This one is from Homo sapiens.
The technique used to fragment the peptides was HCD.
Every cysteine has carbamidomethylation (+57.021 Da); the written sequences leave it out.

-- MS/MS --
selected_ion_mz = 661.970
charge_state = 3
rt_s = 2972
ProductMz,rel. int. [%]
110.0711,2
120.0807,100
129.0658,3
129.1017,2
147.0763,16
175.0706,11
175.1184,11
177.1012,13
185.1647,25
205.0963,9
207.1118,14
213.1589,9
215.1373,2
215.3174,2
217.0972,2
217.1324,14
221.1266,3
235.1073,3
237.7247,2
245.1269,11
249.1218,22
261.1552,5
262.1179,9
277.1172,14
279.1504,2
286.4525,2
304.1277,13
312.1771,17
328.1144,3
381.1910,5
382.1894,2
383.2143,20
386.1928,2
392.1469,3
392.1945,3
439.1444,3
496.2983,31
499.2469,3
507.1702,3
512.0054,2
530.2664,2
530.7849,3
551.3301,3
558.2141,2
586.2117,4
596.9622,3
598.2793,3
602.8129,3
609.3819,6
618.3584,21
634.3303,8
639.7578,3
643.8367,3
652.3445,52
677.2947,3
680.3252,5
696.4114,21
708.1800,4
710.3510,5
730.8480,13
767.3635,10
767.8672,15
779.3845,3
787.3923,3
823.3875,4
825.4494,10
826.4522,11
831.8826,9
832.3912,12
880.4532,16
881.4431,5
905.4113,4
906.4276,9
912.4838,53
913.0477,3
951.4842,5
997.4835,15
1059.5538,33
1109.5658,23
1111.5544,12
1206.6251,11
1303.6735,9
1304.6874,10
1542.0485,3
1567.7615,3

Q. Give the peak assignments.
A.
mz,ion
175.12,y1 +R
312.18,y2 +H
383.21,y3 +A
496.30,y4 +L
609.38,y5 +I
696.41,y6 +S
825.45,y7 +E
912.48,y8 +S
1059.55,y9 +F
1206.63,y10 +F
1303.67,y11 +P
652.34,y11(2+)
767.36,y13(2+) +DD
831.88,y14(2+) +E
175.07,b2 +SS
304.13,b3-H2O
147.08,a2
207.11,internal-SF-CO
217.10,internal-SF-H2O
217.13,internal-PF-CO
235.11,internal-SF
245.13,internal-PF
249.12,internal-FE-CO
277.12,internal-FE
328.11,internal-DDP
392.15,internal-FED
392.19,internal-PFF
507.17,internal-FEDD
110.07,imm H
120.08,imm F
767.87,y13(2+) iso1
832.39,y14(2+) iso1
1304.69,y11 iso1

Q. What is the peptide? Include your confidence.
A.
1. SSFEDDPFFSESILAHR, probability 99%